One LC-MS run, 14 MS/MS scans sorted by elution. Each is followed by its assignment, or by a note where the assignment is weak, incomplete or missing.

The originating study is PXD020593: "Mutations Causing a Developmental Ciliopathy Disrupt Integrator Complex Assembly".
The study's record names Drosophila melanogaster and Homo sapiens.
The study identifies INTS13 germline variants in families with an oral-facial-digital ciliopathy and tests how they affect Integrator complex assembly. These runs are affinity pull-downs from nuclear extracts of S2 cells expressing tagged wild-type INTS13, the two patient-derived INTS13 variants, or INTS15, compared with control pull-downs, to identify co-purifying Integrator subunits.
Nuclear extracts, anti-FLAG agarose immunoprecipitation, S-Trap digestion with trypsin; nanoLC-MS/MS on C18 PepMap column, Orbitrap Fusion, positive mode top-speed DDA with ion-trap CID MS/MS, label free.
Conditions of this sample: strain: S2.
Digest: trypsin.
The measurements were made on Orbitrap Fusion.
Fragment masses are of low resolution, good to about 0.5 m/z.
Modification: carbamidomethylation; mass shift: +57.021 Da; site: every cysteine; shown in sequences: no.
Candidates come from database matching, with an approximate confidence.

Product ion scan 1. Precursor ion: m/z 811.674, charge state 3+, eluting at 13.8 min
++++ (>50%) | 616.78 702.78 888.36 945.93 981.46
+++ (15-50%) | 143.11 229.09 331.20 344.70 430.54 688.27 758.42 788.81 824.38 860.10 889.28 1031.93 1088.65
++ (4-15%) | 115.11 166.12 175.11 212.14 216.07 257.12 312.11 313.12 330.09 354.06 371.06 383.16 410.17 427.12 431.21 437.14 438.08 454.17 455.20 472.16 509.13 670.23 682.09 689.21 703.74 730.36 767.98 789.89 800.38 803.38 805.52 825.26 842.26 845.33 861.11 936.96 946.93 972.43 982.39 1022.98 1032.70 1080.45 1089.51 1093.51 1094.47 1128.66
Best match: unknown

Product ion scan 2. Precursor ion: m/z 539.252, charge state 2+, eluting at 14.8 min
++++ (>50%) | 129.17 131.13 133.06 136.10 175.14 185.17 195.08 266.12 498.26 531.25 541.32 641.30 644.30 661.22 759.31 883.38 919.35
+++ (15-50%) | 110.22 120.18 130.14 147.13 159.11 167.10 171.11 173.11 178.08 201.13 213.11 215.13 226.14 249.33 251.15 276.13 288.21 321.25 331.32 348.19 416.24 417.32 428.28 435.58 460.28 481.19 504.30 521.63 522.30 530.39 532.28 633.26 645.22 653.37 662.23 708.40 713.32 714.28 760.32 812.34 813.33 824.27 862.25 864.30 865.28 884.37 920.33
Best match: SACDINELR
Est. probability: 0.98
What each peak is:
131.13  a2
759.31  y6
175.14  y1
266.12  y4++
919.35  y7
531.25  y4
644.30  y5
661.22  b6
159.11  b2
460.28  y7++
530.39  precursor-H2O++
288.21  y2
645.22  y5 M+1
662.23  b6 M+1
760.32  y6 M+1
920.33  y7 M+1
532.28  y4 M+1
633.26  a6

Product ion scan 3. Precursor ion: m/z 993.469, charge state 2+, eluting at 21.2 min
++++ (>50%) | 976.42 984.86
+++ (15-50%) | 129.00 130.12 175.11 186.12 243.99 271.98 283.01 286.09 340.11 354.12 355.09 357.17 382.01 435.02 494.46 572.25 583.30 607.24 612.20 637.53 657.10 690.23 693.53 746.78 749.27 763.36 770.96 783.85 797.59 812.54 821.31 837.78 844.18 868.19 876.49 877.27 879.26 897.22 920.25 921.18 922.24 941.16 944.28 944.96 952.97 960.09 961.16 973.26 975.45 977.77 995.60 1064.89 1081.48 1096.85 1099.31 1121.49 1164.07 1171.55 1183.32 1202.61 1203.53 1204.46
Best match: no reliable match

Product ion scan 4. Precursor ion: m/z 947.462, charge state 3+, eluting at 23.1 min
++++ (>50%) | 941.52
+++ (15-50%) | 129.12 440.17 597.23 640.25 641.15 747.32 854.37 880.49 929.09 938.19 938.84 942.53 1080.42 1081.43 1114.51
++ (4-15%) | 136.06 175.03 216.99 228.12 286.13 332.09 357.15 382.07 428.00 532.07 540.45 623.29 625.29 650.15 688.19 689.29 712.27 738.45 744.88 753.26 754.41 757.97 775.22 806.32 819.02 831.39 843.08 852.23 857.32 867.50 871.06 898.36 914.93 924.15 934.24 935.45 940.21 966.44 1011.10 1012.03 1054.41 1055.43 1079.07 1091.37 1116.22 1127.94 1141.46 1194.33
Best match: not identified

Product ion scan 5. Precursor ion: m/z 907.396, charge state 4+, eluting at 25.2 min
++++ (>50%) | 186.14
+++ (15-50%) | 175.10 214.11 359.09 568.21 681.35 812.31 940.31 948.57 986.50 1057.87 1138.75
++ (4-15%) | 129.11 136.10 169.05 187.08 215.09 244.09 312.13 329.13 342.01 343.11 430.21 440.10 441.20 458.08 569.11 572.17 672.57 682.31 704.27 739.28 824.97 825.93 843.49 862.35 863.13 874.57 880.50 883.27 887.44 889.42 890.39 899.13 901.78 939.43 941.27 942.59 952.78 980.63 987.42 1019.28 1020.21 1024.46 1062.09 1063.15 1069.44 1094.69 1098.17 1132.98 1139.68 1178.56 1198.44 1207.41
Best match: none found

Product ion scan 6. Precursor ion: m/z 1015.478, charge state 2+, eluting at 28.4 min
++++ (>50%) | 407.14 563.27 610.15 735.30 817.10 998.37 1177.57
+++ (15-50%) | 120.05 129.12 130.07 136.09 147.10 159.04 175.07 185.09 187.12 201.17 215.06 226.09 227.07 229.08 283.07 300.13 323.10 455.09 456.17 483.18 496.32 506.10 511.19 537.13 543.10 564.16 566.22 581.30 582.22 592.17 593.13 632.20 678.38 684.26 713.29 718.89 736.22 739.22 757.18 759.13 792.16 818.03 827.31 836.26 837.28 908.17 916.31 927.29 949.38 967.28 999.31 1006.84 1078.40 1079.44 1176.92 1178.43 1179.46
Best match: no peptide assigned

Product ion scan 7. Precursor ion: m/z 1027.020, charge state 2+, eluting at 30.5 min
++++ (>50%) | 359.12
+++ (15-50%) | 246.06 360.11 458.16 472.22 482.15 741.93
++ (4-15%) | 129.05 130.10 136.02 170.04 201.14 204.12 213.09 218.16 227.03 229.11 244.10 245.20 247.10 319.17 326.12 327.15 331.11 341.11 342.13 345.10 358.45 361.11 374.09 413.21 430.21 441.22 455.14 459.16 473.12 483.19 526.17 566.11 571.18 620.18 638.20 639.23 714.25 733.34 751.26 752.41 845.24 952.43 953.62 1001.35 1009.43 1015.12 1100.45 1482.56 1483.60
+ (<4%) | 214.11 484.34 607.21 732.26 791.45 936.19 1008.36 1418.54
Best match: VEEDHDAFTEKLLTHIR
Est. probability: 0.75
Could also be: anything else (confidence 0.25)
What each peak is:
472.22  b8++
341.11  b3-NH3
455.14  b4-H2O
201.14  a2
1009.43  y8
526.17  y4
229.11  b2

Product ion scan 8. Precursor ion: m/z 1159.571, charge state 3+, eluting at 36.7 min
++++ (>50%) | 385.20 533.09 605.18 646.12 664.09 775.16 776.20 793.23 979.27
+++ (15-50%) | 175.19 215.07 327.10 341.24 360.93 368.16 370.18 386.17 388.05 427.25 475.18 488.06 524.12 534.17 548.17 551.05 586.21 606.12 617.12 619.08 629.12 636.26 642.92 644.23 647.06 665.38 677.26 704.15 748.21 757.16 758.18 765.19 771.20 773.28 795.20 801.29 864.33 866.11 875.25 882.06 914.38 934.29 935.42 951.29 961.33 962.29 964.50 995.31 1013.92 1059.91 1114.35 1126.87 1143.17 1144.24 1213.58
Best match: not identified

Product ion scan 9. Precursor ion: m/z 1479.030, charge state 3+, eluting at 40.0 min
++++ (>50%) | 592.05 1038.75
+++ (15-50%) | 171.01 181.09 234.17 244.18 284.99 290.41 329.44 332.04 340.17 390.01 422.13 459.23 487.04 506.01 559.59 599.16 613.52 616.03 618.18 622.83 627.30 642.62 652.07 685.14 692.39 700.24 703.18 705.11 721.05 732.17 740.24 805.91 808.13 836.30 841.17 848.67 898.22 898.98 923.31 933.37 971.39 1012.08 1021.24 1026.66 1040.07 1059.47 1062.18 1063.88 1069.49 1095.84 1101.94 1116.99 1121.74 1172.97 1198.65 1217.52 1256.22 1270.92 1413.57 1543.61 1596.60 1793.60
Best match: no confident match

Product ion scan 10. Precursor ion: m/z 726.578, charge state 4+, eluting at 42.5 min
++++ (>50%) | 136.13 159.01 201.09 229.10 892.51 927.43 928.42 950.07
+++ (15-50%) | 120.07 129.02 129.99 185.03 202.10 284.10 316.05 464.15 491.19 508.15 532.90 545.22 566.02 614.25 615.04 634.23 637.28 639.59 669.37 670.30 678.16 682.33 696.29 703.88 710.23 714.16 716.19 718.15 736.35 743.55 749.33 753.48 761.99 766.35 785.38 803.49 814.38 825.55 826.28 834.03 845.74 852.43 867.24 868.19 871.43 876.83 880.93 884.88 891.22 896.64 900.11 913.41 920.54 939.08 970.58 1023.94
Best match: no confident match

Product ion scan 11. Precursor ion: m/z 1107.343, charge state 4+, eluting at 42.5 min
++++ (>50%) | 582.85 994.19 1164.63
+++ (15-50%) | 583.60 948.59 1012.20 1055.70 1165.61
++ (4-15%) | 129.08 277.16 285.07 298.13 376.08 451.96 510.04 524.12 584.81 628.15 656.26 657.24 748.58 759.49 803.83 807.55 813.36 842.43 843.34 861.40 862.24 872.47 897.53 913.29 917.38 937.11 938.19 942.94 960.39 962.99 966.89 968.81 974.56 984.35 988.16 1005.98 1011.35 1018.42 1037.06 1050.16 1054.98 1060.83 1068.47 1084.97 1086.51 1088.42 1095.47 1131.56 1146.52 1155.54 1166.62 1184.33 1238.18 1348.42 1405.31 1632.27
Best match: none found

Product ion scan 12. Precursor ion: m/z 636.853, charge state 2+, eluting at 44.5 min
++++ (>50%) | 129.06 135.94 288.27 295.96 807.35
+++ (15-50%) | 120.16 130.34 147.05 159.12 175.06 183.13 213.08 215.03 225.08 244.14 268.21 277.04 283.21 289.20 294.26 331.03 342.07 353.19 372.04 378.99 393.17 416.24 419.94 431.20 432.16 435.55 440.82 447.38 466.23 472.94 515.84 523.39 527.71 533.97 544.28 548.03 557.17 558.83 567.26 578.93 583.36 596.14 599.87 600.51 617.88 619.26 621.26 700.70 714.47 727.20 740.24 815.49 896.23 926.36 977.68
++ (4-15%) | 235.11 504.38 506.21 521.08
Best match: [Gln->pyro-Glu]-QLAGLWDLFVK
Est. probability: 0.95
What each peak is:
807.35  y6
295.96  b3
129.06  y1-H2O
268.21  a3
353.19  b4
393.17  y3
466.23  b5
147.05  y1
120.16  imm F
621.26  y5
159.12  imm W
225.08  b2
506.21  y4

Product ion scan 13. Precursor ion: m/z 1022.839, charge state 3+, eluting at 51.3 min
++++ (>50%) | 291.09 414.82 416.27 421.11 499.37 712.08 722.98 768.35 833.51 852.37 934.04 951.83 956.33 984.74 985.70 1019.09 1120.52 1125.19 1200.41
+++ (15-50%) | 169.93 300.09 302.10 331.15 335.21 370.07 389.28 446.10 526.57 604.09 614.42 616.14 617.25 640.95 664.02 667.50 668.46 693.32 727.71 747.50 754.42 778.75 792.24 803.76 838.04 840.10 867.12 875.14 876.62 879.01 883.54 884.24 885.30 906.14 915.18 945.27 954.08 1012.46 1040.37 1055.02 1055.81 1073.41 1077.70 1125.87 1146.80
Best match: not identified

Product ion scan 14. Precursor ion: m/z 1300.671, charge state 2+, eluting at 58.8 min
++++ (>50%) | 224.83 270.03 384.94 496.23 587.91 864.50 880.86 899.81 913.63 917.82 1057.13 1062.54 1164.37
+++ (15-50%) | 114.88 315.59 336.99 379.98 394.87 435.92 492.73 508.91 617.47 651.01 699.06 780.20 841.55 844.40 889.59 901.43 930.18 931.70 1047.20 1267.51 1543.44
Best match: no confident match